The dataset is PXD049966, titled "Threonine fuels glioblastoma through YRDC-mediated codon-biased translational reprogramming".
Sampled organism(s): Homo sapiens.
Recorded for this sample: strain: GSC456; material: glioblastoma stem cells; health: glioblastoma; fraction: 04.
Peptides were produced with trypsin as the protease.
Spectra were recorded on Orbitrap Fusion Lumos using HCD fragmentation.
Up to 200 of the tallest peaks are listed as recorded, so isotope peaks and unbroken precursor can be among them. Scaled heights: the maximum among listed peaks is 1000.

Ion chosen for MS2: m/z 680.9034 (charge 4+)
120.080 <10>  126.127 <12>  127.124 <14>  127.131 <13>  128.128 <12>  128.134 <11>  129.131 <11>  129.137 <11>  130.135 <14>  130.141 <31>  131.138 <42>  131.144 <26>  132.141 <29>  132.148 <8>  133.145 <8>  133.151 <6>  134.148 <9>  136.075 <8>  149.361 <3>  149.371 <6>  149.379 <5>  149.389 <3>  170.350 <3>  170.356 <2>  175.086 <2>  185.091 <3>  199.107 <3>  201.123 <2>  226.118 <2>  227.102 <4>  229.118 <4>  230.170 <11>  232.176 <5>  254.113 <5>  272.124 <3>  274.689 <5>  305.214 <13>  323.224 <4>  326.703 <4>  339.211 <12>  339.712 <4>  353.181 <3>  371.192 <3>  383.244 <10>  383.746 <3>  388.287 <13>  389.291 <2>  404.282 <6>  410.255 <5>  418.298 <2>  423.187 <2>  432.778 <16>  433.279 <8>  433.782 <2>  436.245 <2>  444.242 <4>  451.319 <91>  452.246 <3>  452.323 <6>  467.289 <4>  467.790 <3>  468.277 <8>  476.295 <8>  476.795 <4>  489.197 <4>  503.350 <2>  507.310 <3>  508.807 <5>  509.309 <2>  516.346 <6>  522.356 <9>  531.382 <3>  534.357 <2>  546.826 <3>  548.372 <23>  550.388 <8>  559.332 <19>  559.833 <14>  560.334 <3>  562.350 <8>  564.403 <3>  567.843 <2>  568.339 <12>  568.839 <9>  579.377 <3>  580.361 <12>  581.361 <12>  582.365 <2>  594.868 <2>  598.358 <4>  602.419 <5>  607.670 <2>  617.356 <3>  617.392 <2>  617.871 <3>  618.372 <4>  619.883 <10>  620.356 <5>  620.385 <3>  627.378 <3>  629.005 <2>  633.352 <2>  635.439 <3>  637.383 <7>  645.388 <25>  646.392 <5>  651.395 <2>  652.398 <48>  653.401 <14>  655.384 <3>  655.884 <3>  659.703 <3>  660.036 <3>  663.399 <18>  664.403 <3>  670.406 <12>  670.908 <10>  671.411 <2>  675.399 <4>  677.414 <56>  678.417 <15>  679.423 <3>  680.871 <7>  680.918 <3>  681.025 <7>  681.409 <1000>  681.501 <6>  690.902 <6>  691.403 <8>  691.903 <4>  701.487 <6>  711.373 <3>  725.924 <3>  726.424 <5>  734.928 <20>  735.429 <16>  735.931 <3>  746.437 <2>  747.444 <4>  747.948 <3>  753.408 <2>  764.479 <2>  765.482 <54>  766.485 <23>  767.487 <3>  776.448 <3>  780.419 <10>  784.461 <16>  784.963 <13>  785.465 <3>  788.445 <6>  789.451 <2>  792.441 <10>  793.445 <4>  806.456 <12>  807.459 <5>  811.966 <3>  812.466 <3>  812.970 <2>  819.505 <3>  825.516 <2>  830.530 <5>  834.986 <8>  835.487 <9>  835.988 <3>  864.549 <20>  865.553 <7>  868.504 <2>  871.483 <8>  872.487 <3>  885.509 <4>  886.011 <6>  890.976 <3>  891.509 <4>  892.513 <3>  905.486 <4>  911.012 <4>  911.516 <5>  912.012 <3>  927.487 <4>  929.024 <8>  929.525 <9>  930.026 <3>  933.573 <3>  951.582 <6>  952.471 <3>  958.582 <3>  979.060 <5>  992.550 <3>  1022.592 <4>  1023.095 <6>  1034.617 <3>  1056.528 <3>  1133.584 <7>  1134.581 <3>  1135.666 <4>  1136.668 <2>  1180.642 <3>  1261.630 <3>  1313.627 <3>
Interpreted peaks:
y1 451.319
y2 580.361
y3 677.414
y3++ 339.211
y4 806.456
y5++ 619.883
y6++ 670.406
y7++ 734.928
y8++ 784.461
y9++ 834.986
y10++ 885.509
y11++ 929.024
b1 468.277
b2 581.361
b3 652.398
b4 765.482
b5 864.549
b6 951.582
b13++ 1022.592
y2-H2O 562.350
y4-H2O 788.445
y7-H2O++ 725.924
b6-H2O 933.573
b7-H2O 1034.617
b8-H2O 1135.666
EP-CO internal 199.107
TV internal 201.123
EP internal 227.102
VE internal 229.118
TK[TMTpro]-H2O internal 516.346
TK[TMTpro] internal 534.357
ETK[TMTpro]-H2O internal 645.388
ETK[TMTpro] internal 663.399
ETK[TMTpro]E internal 792.441
immonium Y 136.075
cleaved tag 305.214
reporter 126.127
reporter 127.124
reporter 127.131
reporter 128.128
reporter 128.134
reporter 129.131
reporter 129.137
reporter 130.135
reporter 130.141
reporter 131.138
reporter 131.144
reporter 132.141
reporter 132.148
reporter 133.145
reporter 133.151
reporter 134.148
y3++ isotope 339.712
y1 isotope 452.323
b2 isotope 582.365
y5++ isotope 620.385
ETK[TMTpro]-H2O internal isotope 646.392
b3 isotope 653.401
ETK[TMTpro] internal isotope 664.403
y6++ isotope 670.908
y6++ 2nd isotope 671.411
y3 isotope 678.417
y3 2nd isotope 679.423
y7-H2O++ isotope 726.424
y7++ isotope 735.429
y7++ 2nd isotope 735.931
b4 isotope 766.485
b4 2nd isotope 767.487
y8++ isotope 784.963
y8++ 2nd isotope 785.465
y4-H2O isotope 789.451
ETK[TMTpro]E internal isotope 793.445
y4 isotope 807.459
y9++ isotope 835.487
y9++ 2nd isotope 835.988
b5 isotope 865.553
y10++ isotope 886.011
y11++ isotope 929.525
y11++ 2nd isotope 930.026
b13++ isotope 1023.095
b8-H2O isotope 1136.668
Likeliest peptide: [TMTpro]-YIAIVSTTVETK[TMTpro]EPEK[TMTpro]
Certainty: 99%
Formula: C105[13C]21H209N21[15N]6O37
Theoretical neutral mass: 2719.5829 Da
Backbone bonds with an ion: 15 of 15
Precursor neutral mass: 2719.584 Da
Order taken from the database: none